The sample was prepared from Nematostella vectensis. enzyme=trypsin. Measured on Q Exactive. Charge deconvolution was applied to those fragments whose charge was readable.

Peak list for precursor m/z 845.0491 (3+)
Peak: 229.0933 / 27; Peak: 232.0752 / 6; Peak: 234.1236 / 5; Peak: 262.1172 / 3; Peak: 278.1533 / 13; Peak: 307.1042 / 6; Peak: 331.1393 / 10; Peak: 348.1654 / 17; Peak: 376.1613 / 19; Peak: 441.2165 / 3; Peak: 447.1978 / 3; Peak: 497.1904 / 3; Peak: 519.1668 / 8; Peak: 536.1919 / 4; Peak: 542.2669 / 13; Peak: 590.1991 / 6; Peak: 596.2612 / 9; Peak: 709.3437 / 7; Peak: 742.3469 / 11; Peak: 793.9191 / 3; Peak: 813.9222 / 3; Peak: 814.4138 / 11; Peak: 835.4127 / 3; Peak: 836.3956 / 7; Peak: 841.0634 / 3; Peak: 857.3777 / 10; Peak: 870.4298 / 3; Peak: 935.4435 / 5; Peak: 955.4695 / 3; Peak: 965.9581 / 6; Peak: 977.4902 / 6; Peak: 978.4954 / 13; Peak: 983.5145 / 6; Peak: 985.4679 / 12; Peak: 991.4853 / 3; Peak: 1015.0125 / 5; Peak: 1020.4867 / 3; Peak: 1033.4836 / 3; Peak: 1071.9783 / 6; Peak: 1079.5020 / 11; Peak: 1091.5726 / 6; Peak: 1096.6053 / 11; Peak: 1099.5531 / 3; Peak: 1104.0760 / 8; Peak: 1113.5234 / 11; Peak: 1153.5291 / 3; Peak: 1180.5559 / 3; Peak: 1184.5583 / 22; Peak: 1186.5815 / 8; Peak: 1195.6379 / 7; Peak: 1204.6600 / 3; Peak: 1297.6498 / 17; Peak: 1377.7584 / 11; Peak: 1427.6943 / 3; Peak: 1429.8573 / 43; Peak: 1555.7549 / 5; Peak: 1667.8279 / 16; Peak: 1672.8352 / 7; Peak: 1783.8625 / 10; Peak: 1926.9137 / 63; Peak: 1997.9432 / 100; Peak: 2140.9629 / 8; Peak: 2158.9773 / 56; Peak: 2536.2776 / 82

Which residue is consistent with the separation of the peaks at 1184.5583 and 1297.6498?
A gap of 113.0915 fits leucine or isoleucine (L/I), residue mass 113.0841.

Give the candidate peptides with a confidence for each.
#1 GGNFC(cam)AGSDLQELAQKDAETYMK | 99%

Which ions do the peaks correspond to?
b3 at 229.0933, internal C(cam)A at 232.0752, internal NF-CO at 234.1236, internal NF at 262.1172, y2 at 278.1533, a4 at 348.1654, b4 at 376.1613, y3 at 441.2165, b5-NH3 at 519.1668, b5 at 536.1919, y4 at 542.2669, b6-NH3 at 590.1991, y6 at 742.3469, y7 at 857.3777, y16²⁺ at 935.4435, y8 at 985.4679, y19²⁺ at 1079.5020, y9 at 1113.5234, y10 at 1184.5583, y11 at 1297.6498, y14 at 1667.8279, y17 at 1926.9137, y18 at 1997.9432, y19-NH3 at 2140.9629

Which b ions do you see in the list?
b3, b4 and b5.

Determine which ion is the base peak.
The signal at m/z 1997.9432 is annotated y18: the last 18 residues (AGSDLQELAQKDAETYMK), charge 1+.